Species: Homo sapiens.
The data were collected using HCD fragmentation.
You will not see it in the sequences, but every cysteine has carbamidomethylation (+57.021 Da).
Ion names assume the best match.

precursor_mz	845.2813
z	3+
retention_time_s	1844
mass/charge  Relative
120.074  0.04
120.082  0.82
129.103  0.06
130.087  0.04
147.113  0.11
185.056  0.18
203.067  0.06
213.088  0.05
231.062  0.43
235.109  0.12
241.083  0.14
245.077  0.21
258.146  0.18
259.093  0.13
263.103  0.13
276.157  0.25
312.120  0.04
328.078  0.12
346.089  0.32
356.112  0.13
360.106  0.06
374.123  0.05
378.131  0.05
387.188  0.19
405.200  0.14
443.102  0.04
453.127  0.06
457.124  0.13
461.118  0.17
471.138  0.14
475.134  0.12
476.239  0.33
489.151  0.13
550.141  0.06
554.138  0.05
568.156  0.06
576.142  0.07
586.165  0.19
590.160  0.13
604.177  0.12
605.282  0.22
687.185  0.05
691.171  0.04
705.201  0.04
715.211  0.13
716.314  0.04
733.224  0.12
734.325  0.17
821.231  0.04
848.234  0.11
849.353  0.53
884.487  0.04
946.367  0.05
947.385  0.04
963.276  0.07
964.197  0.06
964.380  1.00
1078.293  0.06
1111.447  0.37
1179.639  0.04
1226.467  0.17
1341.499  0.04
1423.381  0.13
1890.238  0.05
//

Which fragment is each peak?
147.11,y1
276.16,y2
405.20,y3
476.24,y4
605.28,y5
734.33,y6
849.35,y7
964.38,y8
1111.45,y9
1226.47,y10
1341.50,y11
259.09,b2
374.12,b3
489.15,b4
604.18,b5
733.22,b6
963.28,b8
1078.29,b9
1423.38,b12
129.10,y1-H2O
130.09,y1-NH3
258.15,y2-H2O
387.19,y3-H2O
716.31,y6-H2O
946.37,y8-H2O
241.08,b2-H2O
356.11,b3-H2O
471.14,b4-H2O
586.17,b5-H2O
715.21,b6-H2O
203.07,internal DD-CO
231.06,internal DD
235.11,internal DF-CO
245.08,internal ED
263.10,internal DF
346.09,internal DDD
360.11,internal EDD
378.13,internal DDF
461.12,internal DDDD
475.13,internal EDDD
120.08,immonium F

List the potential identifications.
{"EEDDDEDDDDDDFDDEEAEEK": "99%"}

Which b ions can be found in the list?
b2, b3, b4, b5, b6, b8, b9 and b12.

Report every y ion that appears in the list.
y1, y2, y3, y4, y5, y6, y7, y8, y9, y10 and y11.

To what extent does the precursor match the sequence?
The theoretical m/z is 845.2758, which gives an error of +6.5 ppm.